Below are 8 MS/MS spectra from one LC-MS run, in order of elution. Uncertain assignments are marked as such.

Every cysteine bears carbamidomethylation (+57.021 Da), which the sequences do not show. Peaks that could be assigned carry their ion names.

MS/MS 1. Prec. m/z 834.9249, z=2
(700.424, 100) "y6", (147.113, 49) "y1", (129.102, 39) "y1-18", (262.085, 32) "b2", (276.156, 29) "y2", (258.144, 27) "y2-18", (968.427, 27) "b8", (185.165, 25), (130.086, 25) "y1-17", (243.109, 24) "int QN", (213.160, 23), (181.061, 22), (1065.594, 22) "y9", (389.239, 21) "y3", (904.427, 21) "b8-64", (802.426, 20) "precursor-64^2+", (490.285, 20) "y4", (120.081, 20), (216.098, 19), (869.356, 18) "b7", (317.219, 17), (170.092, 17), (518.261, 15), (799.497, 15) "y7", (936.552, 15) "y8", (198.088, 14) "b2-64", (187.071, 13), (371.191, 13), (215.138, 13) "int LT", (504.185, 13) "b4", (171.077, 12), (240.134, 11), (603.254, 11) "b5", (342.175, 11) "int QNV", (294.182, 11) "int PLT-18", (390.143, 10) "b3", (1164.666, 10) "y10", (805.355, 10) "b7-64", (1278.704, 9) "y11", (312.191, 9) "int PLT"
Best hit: NM[Oxidation]QNVEHVPLTLEK via the M+1 peak
Reliability: 0.99

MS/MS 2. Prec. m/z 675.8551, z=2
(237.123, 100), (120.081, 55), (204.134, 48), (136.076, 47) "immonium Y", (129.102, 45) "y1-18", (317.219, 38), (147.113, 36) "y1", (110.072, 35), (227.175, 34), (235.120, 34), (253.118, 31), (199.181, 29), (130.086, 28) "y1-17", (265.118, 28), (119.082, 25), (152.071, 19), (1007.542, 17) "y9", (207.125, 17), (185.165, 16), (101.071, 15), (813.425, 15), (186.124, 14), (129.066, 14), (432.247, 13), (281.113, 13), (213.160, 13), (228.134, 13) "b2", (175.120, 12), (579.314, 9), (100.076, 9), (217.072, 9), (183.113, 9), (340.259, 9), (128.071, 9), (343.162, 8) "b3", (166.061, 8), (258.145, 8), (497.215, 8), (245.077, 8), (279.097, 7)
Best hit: INDPTSLVEAYK via the M+1 peak
Reliability: 0.45

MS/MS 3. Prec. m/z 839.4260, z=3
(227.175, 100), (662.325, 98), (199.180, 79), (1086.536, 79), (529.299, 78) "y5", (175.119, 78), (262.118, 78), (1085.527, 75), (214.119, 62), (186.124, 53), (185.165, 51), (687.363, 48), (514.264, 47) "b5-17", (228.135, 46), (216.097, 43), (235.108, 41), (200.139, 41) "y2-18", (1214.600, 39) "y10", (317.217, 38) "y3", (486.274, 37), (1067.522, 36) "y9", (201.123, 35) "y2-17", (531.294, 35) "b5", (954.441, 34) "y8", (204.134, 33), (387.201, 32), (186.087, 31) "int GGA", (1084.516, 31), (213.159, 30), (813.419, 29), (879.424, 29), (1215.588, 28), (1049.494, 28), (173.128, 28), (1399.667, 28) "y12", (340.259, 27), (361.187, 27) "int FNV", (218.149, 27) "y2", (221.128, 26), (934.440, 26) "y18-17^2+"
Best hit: GLFNVVQGGAATGQFLCQHPDVAK via the M+2 peak
Reliability: 0.90

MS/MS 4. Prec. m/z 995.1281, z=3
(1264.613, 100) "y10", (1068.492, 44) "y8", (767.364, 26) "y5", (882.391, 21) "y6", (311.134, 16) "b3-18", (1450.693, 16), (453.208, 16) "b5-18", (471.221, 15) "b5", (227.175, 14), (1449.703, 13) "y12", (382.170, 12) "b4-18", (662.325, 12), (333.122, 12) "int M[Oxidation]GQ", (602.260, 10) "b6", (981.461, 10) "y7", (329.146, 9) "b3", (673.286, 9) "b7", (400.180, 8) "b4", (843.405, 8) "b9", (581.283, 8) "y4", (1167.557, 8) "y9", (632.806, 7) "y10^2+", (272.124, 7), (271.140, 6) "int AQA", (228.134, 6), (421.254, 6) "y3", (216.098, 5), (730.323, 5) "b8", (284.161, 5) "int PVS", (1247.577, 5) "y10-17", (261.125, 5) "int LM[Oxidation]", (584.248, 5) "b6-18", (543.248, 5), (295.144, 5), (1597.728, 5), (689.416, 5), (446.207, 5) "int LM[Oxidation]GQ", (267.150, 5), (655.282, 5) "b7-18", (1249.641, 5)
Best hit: EAQAAMAGLN[Deamidated]GQELM[Oxidation]GQPVSVDWCFVR via the M+2 peak
Reliability: 0.70
Could also be: EAQAAMAGLNGQELM[Oxidation]GQPVSVDWCFVR via the M+3 peak - 0.10

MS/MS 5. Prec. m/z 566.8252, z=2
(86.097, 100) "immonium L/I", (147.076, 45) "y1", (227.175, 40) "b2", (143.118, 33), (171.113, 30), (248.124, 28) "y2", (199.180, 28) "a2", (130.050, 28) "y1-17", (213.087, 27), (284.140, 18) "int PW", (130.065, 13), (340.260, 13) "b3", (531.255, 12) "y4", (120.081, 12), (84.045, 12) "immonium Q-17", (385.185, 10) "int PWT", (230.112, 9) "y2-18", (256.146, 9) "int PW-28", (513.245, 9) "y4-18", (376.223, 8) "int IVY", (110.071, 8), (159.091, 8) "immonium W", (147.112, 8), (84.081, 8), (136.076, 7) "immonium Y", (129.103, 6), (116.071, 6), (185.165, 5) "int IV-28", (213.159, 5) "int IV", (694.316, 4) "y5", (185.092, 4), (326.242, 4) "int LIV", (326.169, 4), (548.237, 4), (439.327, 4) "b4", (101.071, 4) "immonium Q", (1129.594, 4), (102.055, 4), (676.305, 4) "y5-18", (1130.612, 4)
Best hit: LLIVYPWTQ
Reliability: 0.99

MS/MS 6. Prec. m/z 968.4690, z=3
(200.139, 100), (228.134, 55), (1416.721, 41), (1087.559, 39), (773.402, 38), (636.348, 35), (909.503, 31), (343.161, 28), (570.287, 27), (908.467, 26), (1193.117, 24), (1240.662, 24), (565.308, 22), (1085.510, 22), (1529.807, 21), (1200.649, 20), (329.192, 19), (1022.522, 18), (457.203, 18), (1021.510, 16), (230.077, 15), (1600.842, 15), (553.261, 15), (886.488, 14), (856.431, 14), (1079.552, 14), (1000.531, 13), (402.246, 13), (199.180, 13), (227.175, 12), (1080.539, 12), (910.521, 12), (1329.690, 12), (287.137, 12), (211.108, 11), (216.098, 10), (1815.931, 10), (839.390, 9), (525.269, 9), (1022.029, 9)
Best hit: none found

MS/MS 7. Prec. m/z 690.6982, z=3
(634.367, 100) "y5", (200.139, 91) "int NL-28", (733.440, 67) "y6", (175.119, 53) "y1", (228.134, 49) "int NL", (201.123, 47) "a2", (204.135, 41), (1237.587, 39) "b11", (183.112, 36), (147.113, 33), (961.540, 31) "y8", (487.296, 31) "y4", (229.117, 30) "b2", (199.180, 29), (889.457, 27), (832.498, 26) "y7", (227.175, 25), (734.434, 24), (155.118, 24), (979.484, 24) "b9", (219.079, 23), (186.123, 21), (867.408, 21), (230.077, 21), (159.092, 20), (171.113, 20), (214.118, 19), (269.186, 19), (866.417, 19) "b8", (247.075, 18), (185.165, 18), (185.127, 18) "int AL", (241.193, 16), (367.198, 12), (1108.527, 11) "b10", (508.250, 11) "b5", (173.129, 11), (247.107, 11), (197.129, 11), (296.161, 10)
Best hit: VEAAHPFNLEEVVFQALR via the M+1 peak
Reliability: 0.99

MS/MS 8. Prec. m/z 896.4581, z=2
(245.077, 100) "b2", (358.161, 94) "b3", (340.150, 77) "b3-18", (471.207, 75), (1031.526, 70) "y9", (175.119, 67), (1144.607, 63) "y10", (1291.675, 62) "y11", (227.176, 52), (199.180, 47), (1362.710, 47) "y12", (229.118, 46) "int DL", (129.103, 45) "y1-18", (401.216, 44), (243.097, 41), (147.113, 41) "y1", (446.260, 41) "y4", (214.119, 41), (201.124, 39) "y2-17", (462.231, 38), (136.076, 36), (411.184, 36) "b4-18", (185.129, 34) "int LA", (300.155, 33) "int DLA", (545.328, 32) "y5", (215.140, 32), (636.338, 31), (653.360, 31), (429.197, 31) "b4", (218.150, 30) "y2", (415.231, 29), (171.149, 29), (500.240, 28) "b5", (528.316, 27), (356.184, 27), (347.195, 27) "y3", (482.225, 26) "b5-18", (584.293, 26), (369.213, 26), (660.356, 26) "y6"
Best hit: EDLAAFIEELDVVEAK via the M+1 peak
Reliability: 0.99

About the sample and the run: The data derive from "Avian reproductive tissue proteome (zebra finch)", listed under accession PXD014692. This one is from Taeniopygia guttata. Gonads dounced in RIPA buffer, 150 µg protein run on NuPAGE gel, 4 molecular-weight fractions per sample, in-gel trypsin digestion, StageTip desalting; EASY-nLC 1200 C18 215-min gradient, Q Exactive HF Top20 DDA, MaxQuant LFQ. Digested with trypsin. The peptide ions were fragmented by HCD.